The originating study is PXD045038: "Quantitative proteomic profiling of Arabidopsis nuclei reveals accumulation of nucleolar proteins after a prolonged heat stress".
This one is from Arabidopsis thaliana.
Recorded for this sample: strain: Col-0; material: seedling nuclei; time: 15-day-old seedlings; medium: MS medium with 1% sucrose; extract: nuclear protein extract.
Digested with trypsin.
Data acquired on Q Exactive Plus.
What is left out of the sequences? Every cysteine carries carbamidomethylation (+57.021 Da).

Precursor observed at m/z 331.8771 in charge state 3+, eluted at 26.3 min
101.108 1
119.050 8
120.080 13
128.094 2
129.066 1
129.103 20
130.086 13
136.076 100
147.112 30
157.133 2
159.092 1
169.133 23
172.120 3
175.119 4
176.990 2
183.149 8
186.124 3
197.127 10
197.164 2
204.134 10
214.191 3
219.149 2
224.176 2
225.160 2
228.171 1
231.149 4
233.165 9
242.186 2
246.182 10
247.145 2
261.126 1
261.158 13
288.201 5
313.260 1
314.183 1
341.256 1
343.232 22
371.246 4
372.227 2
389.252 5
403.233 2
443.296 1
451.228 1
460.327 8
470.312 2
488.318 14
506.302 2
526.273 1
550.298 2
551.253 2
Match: KLFVYPVK
P(correct): 99%
PTMs: none
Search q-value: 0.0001
Precursor neutral mass: 992.609 Da
Ion assignments:
immonium Y	136.076
y1	147.112
PV-CO internal	169.133
y3	343.232
y1-H2O	129.103
b4	488.318
y1-NH3	130.086
LF internal	261.158
immonium F	120.080
PV internal	197.127
y2	246.182
LF-CO internal	233.165
a4	460.327
b3	389.252
b3-H2O	371.246
b3-H2O(2+)	186.124
y3(2+)	172.120
a2	214.191
y4	506.302
b3-NH3	372.227
b2-H2O	224.176
FV internal	247.145
FV-CO internal	219.149
b2	242.186
b2-NH3	225.160
b4-H2O	470.312
y2-H2O	228.171
a1	101.108